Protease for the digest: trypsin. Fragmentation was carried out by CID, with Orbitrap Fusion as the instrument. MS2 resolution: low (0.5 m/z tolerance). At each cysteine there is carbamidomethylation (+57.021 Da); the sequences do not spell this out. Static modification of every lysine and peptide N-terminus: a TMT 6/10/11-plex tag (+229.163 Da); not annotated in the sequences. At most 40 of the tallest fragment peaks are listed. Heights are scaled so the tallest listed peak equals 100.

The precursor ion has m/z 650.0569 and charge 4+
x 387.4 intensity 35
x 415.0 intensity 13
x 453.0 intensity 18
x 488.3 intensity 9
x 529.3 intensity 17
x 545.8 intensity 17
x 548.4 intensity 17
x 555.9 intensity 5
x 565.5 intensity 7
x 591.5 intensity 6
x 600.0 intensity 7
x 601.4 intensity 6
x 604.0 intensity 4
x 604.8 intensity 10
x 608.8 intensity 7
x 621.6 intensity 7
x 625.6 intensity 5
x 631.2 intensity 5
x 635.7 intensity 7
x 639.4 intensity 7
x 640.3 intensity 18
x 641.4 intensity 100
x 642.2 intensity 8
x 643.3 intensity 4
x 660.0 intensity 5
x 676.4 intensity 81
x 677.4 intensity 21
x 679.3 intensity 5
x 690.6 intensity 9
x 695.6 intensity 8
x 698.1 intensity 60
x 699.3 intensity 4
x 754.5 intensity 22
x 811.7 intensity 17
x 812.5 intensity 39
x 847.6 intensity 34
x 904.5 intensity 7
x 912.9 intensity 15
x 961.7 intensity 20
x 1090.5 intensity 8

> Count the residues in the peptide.
Length: 20 residues.

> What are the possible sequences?
GIEFPMADLDALS[Phospho]PIHT[Phospho]PQR [99%]

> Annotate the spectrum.
y8++ (548.4), y9++ +L (604.8), y10++ +A (640.3), y11++ +D (698.1), y12++ +L (754.5), y13++ +D (811.7), y14++ +A (847.6), y14+++ (565.5), y15++ +M (912.9), y16++ +P (961.7), y16+++ (641.4), y17+++ +F (690.6), b3 +GIE (529.3), b4 +F (676.4), b5++ +P (387.4), b6 +M (904.5), b6++ (453.0), b7++ +A (488.3), b8++ +D (545.8), b10++ +LD (660.0), b11++ +A (695.6), y9-H3PO4++ (555.9), y10-H3PO4++ (591.5), b4 isotope (677.4)

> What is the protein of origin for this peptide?
TOM1-like protein 2 (Tom1l2, Q5SRX1), residues 148 to 167.

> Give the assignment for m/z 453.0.
Ion b6++ is the peak at m/z 453.0: the first 6 residues (GIEFPM), charge 2+.